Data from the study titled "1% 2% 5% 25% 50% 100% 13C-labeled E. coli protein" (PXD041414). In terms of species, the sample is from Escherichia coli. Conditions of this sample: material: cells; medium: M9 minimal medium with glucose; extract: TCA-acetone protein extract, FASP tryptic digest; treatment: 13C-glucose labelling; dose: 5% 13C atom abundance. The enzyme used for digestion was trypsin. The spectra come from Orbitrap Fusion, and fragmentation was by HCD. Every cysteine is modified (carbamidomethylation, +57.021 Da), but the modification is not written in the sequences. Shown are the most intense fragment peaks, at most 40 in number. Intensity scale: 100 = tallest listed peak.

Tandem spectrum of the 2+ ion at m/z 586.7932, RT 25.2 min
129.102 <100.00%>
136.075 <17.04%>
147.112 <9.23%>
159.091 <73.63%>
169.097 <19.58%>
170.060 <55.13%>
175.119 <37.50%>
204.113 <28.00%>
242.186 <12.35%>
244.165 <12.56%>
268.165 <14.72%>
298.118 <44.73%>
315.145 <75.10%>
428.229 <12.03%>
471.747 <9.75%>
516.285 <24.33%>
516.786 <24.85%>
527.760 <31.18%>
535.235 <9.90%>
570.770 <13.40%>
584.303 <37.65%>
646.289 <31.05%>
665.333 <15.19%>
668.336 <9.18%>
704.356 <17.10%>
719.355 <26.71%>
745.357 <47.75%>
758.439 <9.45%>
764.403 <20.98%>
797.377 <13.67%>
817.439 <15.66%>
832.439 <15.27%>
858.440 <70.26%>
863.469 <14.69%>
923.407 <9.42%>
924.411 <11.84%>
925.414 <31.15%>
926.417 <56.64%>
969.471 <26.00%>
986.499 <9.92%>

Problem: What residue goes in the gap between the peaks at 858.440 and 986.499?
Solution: That is a gap of 128.059, so it matches glutamine (Q) (residue mass 128.059).

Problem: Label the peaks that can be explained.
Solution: 175.119 [y1], 646.289 [y5], 745.357 [y6], 858.440 [y7], 986.499 [y8], 315.145 [b2], 428.229 [b3], 969.471 [y8-NH3], 298.118 [b2-NH3], 159.091 [Imm-W]

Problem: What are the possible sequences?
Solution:
  WQIVNQNDR (99%)